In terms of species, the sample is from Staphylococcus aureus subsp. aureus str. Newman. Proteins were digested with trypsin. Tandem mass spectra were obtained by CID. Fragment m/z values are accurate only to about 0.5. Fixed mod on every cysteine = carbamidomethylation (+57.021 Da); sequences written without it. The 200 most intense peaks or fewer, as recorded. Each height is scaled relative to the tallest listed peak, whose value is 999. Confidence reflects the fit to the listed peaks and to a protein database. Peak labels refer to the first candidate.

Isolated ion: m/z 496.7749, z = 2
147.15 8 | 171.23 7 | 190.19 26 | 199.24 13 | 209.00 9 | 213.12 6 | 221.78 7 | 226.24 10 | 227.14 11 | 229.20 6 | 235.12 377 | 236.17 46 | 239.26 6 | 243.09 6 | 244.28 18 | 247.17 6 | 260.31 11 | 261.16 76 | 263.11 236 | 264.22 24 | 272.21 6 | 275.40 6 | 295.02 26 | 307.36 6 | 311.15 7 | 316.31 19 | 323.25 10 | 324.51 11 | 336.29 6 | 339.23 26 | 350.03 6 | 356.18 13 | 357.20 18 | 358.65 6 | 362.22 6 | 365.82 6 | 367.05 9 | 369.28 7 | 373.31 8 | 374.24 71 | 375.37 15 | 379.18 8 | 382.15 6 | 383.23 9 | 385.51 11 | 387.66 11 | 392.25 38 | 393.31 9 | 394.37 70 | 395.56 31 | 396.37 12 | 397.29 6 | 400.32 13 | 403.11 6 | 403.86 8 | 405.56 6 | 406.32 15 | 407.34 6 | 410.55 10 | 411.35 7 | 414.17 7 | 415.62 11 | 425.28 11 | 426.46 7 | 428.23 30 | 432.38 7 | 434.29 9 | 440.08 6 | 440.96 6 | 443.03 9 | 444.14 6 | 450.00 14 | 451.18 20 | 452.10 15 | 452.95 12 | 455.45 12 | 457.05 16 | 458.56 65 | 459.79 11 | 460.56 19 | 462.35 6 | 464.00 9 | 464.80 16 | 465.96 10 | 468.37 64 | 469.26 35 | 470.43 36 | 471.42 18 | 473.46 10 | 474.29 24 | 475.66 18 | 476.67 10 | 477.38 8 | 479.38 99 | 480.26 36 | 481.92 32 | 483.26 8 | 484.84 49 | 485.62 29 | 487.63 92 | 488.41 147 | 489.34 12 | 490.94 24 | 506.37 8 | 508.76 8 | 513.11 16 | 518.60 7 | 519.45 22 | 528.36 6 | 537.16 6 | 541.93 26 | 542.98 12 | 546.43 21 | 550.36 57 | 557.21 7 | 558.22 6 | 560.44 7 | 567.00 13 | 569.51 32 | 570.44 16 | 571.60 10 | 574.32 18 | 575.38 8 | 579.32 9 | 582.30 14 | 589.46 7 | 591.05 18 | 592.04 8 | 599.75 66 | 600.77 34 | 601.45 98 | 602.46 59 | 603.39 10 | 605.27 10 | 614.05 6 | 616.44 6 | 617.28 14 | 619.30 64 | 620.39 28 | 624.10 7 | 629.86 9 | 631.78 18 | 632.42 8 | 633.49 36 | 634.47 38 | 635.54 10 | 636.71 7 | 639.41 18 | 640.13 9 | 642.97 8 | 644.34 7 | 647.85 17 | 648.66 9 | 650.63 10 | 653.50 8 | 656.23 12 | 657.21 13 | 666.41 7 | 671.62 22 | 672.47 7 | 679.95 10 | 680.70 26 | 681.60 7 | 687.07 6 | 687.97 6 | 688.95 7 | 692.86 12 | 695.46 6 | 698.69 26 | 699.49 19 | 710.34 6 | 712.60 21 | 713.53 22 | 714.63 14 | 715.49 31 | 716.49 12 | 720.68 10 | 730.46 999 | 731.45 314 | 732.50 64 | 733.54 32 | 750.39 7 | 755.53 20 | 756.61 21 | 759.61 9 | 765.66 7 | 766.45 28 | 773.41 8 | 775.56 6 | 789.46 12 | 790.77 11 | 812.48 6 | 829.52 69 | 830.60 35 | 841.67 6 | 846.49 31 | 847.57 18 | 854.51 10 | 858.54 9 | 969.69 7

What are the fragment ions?
y2 = 261.16; y5 = 601.45; y6 = 730.46; b2 = 263.11; b3 = 392.25; b5 = 619.30; b7 = 846.49; y4-NH3 = 470.43; b6-NH3 = 715.49; a2 = 235.12; parent-H2O^2 = 487.63; b3+i = 393.31; b5+i = 620.39; b6-NH3+i = 716.49; y6+i = 731.45; b7+i = 847.57

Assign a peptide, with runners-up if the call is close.
YVENILNK
Confidence: almost certain
Not ruled out: none in contention

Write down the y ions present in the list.
y2, y5 and y6.

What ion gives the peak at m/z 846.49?
m/z 846.49, ion b7, the first 7 residues (YVENILN), charge 1+.